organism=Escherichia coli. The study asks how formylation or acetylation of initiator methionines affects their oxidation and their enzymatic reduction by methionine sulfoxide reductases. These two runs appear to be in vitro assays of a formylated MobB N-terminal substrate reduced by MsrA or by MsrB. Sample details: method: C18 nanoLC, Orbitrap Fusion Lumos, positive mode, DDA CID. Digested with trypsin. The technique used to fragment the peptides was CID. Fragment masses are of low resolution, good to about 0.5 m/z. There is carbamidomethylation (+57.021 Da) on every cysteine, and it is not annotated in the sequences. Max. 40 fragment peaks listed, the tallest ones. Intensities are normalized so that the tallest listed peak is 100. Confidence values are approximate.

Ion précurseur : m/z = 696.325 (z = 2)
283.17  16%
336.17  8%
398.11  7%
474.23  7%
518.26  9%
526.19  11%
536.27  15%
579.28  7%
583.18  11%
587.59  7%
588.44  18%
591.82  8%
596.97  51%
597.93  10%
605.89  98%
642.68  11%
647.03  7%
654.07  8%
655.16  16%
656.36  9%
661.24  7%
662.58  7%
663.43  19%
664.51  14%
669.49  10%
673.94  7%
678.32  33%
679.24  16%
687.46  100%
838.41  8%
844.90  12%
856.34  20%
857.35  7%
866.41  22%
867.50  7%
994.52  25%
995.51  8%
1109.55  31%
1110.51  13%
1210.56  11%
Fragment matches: y2 +TY 283.17 | y3 +D 398.11 | y5 +GA 526.19 | y6 +E 655.16 | y8 +SN 856.34 | y12++ 647.03 | b3 +VHV 336.17 | b5 +SI 536.27 | b8 +SNE 866.41 | b10 +GA 994.52 | b11 +D 1109.55 | b12 +T 1210.56 | b12++ 605.89 | b5-H2O 518.26 | b12-H2O++ 596.97 | a8 or y8-H2O 838.41 | p-H2O++ 687.46 | y6 isotope 656.36 | y8 isotope 857.35 | b8 isotope 867.50 | b10 isotope 995.51 | b11 isotope 1110.51
Top hit: VHVSISNEGADTY
Estimated probability: 0.99
Modified residues: none
Molecular formula: C59H90N16O23
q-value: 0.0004
Taxon: Escherichia coli
Neutral mass: 1390.635 Da
Cleavage: one end was not made by the enzyme